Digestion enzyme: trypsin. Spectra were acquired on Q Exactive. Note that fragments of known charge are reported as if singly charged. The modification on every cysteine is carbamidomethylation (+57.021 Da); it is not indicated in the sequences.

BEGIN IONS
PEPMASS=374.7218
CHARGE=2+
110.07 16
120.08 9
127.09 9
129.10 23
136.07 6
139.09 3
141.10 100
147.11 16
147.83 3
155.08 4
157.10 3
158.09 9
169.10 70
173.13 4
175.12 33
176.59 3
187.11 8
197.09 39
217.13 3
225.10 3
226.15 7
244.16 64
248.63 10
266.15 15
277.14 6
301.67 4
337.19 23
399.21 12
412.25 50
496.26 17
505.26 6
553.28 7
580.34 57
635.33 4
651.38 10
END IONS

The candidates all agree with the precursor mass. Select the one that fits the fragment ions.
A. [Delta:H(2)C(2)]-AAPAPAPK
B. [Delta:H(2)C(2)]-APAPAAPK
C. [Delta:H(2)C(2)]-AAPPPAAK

The answer is [Delta:H(2)C(2)]-AAPAPAPK, option A.

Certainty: fairly confident
Matched peaks: 141.10 -> a_2+; 169.10 -> b_2+; 244.16 -> y_2+; 580.34 -> y_6+; 412.25 -> y_4+; 129.10 -> y_1-H2O+; 337.19 -> b_4+; 147.11 -> y_1+; 266.15 -> b_3+; 651.38 -> y_7+; 226.15 -> y_2-H2O+